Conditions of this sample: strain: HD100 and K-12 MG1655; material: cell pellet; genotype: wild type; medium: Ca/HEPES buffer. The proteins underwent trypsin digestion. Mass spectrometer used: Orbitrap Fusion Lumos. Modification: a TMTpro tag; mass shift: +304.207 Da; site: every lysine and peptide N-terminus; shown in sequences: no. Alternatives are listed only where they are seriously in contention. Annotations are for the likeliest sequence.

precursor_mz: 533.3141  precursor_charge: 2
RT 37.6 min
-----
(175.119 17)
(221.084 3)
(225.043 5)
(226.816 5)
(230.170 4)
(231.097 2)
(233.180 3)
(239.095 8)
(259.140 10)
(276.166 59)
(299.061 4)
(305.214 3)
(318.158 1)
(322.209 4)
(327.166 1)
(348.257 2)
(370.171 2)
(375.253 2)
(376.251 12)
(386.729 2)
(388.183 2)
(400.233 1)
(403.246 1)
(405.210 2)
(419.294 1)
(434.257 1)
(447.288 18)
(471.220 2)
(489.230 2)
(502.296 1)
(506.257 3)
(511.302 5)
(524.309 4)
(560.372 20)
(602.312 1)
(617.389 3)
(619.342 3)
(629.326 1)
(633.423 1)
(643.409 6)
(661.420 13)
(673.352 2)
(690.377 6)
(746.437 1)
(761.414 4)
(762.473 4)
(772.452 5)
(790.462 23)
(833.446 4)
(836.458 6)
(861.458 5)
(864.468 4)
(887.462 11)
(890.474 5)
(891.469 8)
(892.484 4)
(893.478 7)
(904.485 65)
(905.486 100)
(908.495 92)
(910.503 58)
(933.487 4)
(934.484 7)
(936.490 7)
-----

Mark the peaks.
175.119 is y1 | 276.166 is y2 | 405.210 is y3 | 506.257 is y4 | 619.342 is y5 | 690.377 is y6 | 376.251 is b1 | 447.288 is b2 | 560.372 is b3 | 661.420 is b4 | 790.462 is b5 | 259.140 is y2-NH3 | 388.183 is y3-NH3 | 489.230 is y4-NH3 | 602.312 is y5-NH3 | 673.352 is y6-NH3 | 643.409 is b4-H2O | 772.452 is b5-H2O | 348.257 is a1 | 419.294 is a2 | 633.423 is a4 | 524.309 is precursor-H2O(2+) | 305.214 is tag ion

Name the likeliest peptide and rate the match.
AALTETR, probability 0.99

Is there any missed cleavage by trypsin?
Zero.

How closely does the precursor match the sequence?
The expected m/z is 533.3148, making the error -1.3 ppm.

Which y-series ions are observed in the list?
y1, y2, y3, y4, y5 and y6.